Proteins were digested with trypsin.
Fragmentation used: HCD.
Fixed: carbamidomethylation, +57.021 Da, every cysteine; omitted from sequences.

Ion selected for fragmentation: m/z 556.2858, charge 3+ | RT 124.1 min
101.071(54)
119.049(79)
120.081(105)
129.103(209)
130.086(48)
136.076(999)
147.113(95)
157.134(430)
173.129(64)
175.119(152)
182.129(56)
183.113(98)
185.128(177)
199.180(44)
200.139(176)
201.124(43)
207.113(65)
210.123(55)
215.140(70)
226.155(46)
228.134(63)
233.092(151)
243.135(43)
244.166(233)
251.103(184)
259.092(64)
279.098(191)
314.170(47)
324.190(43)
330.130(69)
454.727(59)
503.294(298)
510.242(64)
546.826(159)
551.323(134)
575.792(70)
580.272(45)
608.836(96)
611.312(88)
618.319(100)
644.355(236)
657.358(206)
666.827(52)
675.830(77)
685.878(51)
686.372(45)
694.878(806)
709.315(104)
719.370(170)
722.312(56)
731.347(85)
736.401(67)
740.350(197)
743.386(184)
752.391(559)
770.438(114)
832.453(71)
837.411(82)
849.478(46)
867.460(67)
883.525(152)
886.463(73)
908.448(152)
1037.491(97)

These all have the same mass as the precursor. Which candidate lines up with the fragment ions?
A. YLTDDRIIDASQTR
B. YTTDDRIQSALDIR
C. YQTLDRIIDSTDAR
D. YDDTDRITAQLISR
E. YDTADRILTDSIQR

Answer: E

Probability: 99%
Peak identities: 136.076 -> imm(Y), 694.878 -> y12++, 752.391 -> y13++, 503.294 -> y4+, 644.355 -> y11++, 279.098 -> b2+, 251.103 -> a2+, 743.386 -> y13-H2O++, 719.370 -> y6+, 175.119 -> y1+, 551.323 -> y9++, 618.319 -> y5+, 183.113 -> internal SI-H2O, 608.836 -> y10++, 832.453 -> y7+, 215.140 -> internal LT, 173.129 -> internal SI-CO, 722.312 -> b6+, 101.071 -> imm(Q), 685.878 -> y12-H2O++, 686.372 -> y12-NH3++, 201.124 -> internal SI